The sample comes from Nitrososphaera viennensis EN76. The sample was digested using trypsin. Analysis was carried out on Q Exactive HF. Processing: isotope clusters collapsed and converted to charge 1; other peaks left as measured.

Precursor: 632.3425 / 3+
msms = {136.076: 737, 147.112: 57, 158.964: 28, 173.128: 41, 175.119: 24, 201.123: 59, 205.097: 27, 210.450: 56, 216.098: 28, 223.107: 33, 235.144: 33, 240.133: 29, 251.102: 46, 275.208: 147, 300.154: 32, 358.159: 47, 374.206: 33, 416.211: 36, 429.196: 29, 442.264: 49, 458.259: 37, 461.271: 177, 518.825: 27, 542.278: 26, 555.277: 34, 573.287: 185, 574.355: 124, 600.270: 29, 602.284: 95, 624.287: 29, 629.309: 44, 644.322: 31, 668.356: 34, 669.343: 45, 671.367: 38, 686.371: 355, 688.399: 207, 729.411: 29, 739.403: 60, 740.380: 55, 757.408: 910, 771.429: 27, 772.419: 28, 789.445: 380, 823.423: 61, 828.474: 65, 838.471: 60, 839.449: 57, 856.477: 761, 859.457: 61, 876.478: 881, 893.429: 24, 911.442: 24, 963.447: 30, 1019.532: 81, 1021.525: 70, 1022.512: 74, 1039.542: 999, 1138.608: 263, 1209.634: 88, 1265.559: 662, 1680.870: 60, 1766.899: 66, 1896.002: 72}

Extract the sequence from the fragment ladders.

For precursor m/z 632.3425 and charge 3+: neutral mass 1894.006 Da.

y ladder, read from the C-terminal end, beginning with water plus a proton (19.018):
y1 147.112: +128.094 = K
y2 275.208: +128.096 = K
y 461.271: +186.063 = a gap, perhaps W, or A + D, or E + G
y 574.355: +113.084 = L/I
y 688.399: +114.044 = N
y 789.445: +101.046 = T
y 876.478: +87.033 = S
y 1039.542: +163.064 = Y
y 1138.608: +99.066 = V
Intact peptide (MH+) less the final y ion: 756.40 = an unresolved gap

b-ion series, N-terminus onward, starting at 1.007 (a proton):
b 458.259: +457.252 = an unresolved gap
b 573.287: +115.028 = D
b 686.371: +113.084 = L/I
b 757.408: +71.037 = A
b 856.477: +99.069 = V
b 1019.532: +163.055 = Y

Together the steps give <457.252>DLAVYSTNL<186.063>KK, with each open stretch written as its mass. Any L could be I.

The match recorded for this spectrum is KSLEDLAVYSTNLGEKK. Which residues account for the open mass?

KSLE accounts for the 457.252 gap (calc. 457.254).
GE accounts for the 186.063 gap (calc. 186.064).
Its calculated mass is 1894.005 Da, and the precursor gives 1894.006.

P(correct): 0.99
Annotated peaks:
y1 147.11
y2 275.21
y4 461.27
y5 574.36
y6 688.40
y7 789.45
y8 876.48
y9 1039.54
y10 1138.61
b4 458.26
b5 573.29
b6 686.37
b7 757.41
b8 856.48
b9 1019.53
y6-NH3 671.37
y7-H2O 771.43
y7-NH3 772.42
y8-NH3 859.46
y9-H2O 1021.53
y9-NH3 1022.51
b5-H2O 555.28
b6-H2O 668.36
b6-NH3 669.34
b7-H2O 739.40
b7-NH3 740.38
b8-H2O 838.47
b8-NH3 839.45
a7 729.41
SL-CO internal 173.13
SL internal 201.12
TN internal 216.10
YS-CO internal 223.11
YS internal 251.10
DLA internal 300.15
LED internal 358.16
STNL internal 416.21
EDLA internal 429.20
immonium Y 136.08